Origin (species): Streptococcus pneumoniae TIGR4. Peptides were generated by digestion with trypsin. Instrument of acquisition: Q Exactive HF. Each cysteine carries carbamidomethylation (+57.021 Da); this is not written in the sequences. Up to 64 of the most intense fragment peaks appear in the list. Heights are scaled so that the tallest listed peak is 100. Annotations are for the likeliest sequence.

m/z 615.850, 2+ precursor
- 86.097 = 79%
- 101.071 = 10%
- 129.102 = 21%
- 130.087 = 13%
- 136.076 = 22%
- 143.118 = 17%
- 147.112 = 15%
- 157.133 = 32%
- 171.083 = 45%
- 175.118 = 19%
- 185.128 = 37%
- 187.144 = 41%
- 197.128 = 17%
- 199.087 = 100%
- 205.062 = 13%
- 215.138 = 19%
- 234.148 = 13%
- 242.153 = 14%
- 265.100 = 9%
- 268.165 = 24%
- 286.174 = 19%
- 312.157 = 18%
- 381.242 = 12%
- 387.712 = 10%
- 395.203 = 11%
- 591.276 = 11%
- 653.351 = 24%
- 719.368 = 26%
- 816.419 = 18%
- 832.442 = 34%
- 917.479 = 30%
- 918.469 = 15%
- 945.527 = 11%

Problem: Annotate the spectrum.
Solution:
imm L/I	86.10
imm Q	101.07
y1-H2O	129.10
y1-NH3	130.09
y1	147.11
a2	157.13
b2	185.13
y2	234.15
b3-H2O	268.17
b3	286.17
y6	719.37
y7	832.44
y8	945.53

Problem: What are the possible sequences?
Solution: LATLLQEEVSK
Match confidence: 99%

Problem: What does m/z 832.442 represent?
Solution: Peak m/z 832.442 -> y7: the last 7 residues (LQEEVSK), charge 1+.